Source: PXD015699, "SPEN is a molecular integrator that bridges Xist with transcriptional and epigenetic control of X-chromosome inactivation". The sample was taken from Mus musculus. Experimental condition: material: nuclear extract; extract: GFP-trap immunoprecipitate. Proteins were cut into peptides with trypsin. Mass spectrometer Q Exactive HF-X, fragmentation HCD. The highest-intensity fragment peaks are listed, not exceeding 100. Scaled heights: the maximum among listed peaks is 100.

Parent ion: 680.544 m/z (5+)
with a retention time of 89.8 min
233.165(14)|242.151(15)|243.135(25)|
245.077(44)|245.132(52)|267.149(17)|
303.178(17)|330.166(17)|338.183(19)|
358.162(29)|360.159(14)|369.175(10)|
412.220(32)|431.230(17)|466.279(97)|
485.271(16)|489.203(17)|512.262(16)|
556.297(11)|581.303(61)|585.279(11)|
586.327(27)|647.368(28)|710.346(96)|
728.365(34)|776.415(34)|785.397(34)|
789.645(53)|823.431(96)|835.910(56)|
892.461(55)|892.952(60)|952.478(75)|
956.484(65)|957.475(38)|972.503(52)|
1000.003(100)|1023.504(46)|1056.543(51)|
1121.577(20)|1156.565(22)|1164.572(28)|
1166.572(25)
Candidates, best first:
1. MIDELNKQVSELSQLYREAQAELEDYRK 0.99
PTMs: none
Elemental formula: C146H236N40O51S
Explained intensity: 67%
Bonds covered: 15 of 27
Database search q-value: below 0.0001
Protein: Ankycorbin (Rai14, Q9EP71)
Fragment matches:
242.151: internal QL
243.135: internal EL
245.077: internal DE
245.132: b2
330.166: internal SEL
358.162: internal IDE
360.159: b3
412.220: y6^2
466.279: y3
485.271: internal ELNK
489.203: b4
512.262: y8^2
581.303: y4
710.346: y5
823.431: y6
835.910: y13^2
892.461: y14^2
952.478: y7
956.484: y15^2
1000.003: y16^2
1023.504: y8
1056.543: y17^2
1164.572: y19^2